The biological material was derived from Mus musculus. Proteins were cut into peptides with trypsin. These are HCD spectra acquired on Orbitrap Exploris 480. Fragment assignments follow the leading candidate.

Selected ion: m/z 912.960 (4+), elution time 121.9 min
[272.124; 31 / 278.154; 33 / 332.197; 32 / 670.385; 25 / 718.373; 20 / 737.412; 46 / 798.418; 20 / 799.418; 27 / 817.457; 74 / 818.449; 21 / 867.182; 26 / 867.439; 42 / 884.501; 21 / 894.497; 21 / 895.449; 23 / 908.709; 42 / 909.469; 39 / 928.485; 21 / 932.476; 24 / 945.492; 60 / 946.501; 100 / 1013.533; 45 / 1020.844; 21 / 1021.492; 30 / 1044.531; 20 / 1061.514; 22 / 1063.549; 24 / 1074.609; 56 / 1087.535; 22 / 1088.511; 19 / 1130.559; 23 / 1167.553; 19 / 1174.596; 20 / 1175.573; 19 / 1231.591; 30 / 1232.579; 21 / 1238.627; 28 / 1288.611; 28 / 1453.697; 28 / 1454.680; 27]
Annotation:
278.154: y2
946.501: y8
1074.609: y9
737.412: y13^2
909.469: y16^2
1013.533: y18^2
1130.559: y20^2
1020.844: y27^3
1063.549: y28^3
332.197: b3
718.373: b6
817.457: b7
932.476: b8
1061.514: b9
1174.596: b10
1088.511: b19^2
1167.553: b21^2
1231.591: b22^2
928.485: y8-H2O
908.709: prec-NH3^4
ID: ALFEKEVDELSQSFHATQDSAQLKEGLQQLMK (0.99)
Mods: none
Chemical formula: C159H254N42O54S
Calculated mass: 3647.8141 Da
Intensity explained: 57%
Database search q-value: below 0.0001
Protein: Protein Niban 1 (Niban1, Q3UW53)
Residues: 366-397
Residues whose order the peaks leave open: A1-F3, S11-Q12, S13-F14, H15-A16, T17-D19, S20-A21, E25-L30, M31-K32